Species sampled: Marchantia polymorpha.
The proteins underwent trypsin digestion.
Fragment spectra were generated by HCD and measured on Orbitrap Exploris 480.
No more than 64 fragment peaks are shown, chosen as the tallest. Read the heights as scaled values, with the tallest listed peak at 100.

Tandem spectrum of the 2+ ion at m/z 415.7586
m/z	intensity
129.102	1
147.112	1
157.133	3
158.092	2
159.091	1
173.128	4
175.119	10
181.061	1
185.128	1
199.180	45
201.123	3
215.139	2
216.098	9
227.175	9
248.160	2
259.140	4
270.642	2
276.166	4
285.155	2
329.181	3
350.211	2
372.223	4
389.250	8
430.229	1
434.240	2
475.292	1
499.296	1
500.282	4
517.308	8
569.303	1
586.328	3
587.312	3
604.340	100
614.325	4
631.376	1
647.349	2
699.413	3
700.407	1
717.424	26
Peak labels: y1-17 158.092, int LS-28 173.128, y1 175.119, a2 199.180, int LS 201.123, int LT 215.139, int SQ 216.098, b2 227.175, y2-17 259.140, y2 276.166, int LSQ 329.181, y6-18^2 350.211, y3-17 372.223, y3 389.250, int SQLT 430.229, y4-18 499.296, y4-17 500.282, y4 517.308, y5-18 586.328, y5-17 587.312, y5 604.340, y6-18 699.413, y6 717.424
Candidate: LLSQLTR
Probability correct: 99%
Mods: none | Chemical formula: C36H67N11O11 | Monoisotopic mass: 829.5022 Da | Mass error: +0.6 ppm | Matched intensity: 90% | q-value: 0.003 | Protein: dynamin GTPase (AXG93_1838s1110, A0A176WGT2) | Protein positions: 843-849 | Neutral mass: 829.503 Da | Cleavage: one end was not made by the enzyme